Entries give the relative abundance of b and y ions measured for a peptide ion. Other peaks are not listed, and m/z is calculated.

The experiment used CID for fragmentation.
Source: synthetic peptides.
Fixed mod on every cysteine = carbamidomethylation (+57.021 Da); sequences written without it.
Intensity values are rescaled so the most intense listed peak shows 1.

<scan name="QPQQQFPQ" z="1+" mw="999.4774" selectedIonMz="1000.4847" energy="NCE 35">
<mz>872.426 854.416 775.373 757.363 610.294 519.256 482.236 391.198 354.177</mz>
<abundance>0.05 0.14 0.09 1.00 0.09 0.05 0.14 0.14 0.09</abundance>
<label>"y7" "b7" "y6" "b6" "b5" "y4" "b4" "y3" "b3"</label>
</scan>

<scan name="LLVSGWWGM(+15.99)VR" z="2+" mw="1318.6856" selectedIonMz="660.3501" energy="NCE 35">
<mz>1145.581 1093.525 1046.513 994.456 907.424 899.477 850.403 842.456 664.324 603.808 547.266 497.732 478.244 470.297 454.216 425.705 421.223 413.276 332.665 326.244 274.187 227.175</mz>
<abundance>0.11 0.49 0.07 1.00 0.60 0.06 0.37 0.29 0.09 0.16 0.90 0.06 0.62 0.13 0.02 0.02 0.08 0.11 0.02 0.12 0.05 0.23</abundance>
<label>"b10" "y9" "b9" "y8" "y7" "b8" "y6" "b7" "y5" "y10++" "y9++" "y8++" "y4" "b5" "y7++" "y6++" "y3" "b4" "y5++" "b3" "y2" "b2"</label>
</scan>

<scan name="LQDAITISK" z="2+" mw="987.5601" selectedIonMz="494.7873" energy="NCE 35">
<mz>875.483 755.430 747.425 632.398 561.361 541.298 448.277 438.245 428.214 357.177 347.229 242.150 234.145</mz>
<abundance>0.04 0.01 1.00 0.11 0.07 0.03 0.13 0.08 0.03 0.07 0.03 0.26 0.04</abundance>
<label>"y8" "b7" "y7" "y6" "y5" "b5" "y4" "y8++" "b4" "b3" "y3" "b2" "y2"</label>
</scan>

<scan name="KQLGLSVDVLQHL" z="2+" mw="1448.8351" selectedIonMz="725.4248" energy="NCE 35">
<mz>1321.747 1193.689 1181.689 1080.605 1053.630 1023.583 940.546 910.499 841.478 823.467 661.377 659.878 627.382 609.372 597.348 591.348 540.350 527.319 512.295 510.303 470.777 427.266 412.237 397.219 370.245 269.161 257.161</mz>
<abundance>0.07 0.43 0.74 0.39 0.26 0.09 0.21 0.53 0.36 0.19 0.16 1.00 0.07 0.38 0.01 0.04 0.24 0.01 0.02 0.16 0.02 0.04 0.03 0.07 0.06 0.33 0.04</abundance>
<label>"y12" "y11" "b11" "y10" "b10" "y9" "b9" "y8" "b8" "y7" "y12++" "b12++" "b6" "y5" "y11++" "b11++" "b5" "b10++" "y9++" "y4" "b9++" "b4" "y7++" "y3" "b3" "y2" "b2"</label>
</scan>

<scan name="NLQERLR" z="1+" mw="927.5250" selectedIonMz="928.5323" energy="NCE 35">
<mz>814.489 754.421 641.337 444.304</mz>
<abundance>0.57 1.00 0.86 0.57</abundance>
<label>"y6" "b6" "b5" "y3"</label>
</scan>

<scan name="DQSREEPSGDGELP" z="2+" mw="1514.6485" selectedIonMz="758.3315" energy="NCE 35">
<mz>1400.592 1287.508 1101.444 986.417 929.396 900.395 771.352 745.311 700.818 674.299 644.258 636.789 616.269 579.737 551.226 415.219 229.155</mz>
<abundance>0.09 0.09 0.03 0.02 0.02 0.01 0.09 0.11 1.00 0.02 0.13 0.03 0.02 0.01 0.01 0.01 0.02</abundance>
<label>"b13" "b12" "b10" "b9" "b8" "y9" "y8" "b6" "y13++" "y7" "b12++" "y12++" "b5" "b11++" "b10++" "y4" "y2"</label>
</scan>

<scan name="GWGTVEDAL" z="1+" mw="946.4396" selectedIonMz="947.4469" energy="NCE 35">
<mz>890.425 816.352 745.315 704.346 647.325 630.288 546.277 501.246 447.209 402.177</mz>
<abundance>0.04 1.00 0.34 0.13 0.02 0.13 0.07 0.09 0.05 0.02</abundance>
<label>"y8" "b8" "b7" "y7" "y6" "b6" "y5" "b5" "y4" "b4"</label>
</scan>